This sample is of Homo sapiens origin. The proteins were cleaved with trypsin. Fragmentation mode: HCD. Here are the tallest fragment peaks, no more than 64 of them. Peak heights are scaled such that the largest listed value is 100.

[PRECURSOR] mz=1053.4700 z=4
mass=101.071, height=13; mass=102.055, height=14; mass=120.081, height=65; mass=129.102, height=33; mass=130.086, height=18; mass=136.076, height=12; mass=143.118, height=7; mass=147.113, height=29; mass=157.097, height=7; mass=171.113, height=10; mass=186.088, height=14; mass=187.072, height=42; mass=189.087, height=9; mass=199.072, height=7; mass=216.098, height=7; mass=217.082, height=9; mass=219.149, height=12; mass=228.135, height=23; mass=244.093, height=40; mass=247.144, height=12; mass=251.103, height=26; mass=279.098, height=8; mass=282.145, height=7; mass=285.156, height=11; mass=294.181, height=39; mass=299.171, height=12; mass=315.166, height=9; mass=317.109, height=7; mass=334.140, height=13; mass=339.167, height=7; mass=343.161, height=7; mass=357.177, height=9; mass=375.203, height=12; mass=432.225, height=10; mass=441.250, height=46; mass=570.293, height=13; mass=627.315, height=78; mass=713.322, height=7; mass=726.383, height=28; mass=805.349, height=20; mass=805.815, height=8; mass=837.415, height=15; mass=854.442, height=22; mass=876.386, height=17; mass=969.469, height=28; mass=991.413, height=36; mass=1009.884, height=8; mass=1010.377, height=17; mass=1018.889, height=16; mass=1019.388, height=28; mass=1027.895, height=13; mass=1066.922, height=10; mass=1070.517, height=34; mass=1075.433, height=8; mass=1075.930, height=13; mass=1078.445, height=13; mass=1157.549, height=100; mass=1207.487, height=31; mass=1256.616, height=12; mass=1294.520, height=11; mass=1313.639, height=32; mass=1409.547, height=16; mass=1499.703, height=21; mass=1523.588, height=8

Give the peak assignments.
{"y1 +K": 147.113, "y2 +F": 294.181, "y3 +F": 441.250, "y4 +E": 570.293, "y5 +G": 627.315, "y6 +V": 726.383, "y7 +Q": 854.442, "y8 +D": 969.469, "y9 +T": 1070.517, "y10 +S": 1157.549, "y11 +V": 1256.616, "y12 +G": 1313.639, "y14 +GE": 1499.703, "b2 +DY": 279.098, "b7": 805.349, "b8 +A": 876.386, "b9 +D": 991.413, "b10 +S": 1078.445, "b11 +E": 1207.487, "b12 +S": 1294.520, "b13 +D": 1409.547, "b14 +N": 1523.588, "b15(2+) +S": 805.815, "b19(2+)": 1027.895, "y1-18": 129.102, "y1-17": 130.086, "y7-17": 837.415, "b19-18(2+)": 1018.889, "b19-17(2+)": 1019.388, "b20-18(2+)": 1075.433, "b20-17(2+)": 1075.930, "a2": 251.103, "internal-GL-28": 143.118, "internal-GV": 157.097, "internal-GL": 171.113, "internal-QG": 186.088, "internal-DA": 187.072, "internal-ST": 189.087, "internal-TD-18": 199.072, "internal-NT": 216.098, "internal-TD": 217.082, "internal-FV-28": 219.149, "internal-VQ": 228.135, "internal-DQ": 244.093, "internal-FV": 247.144, "internal-VQG": 285.156, "internal-QGL": 299.171, "internal-SDN": 317.109, "internal-GEF": 334.140, "internal-DQV": 343.161, "internal-GLGE": 357.177, "internal-FVQ": 375.203, "internal-FVQG": 432.225, "immonium Q": 101.071, "immonium E": 102.055, "immonium F": 120.081, "immonium Y": 136.076}

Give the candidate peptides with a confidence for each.
DYGPRTDADSESDNSDNNTIFVQGLGEGVSTDQVGEFFK 99%

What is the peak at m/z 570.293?
Peak m/z 570.293 -> y4: the last 4 residues (EFFK), charge 1+.

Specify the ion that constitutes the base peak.
It is y10 at m/z 1157.549: the last 10 residues (STDQVGEFFK), charge 1+.

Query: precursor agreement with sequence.
The error is -0.3 ppm, given a calculated m/z of 1053.4704.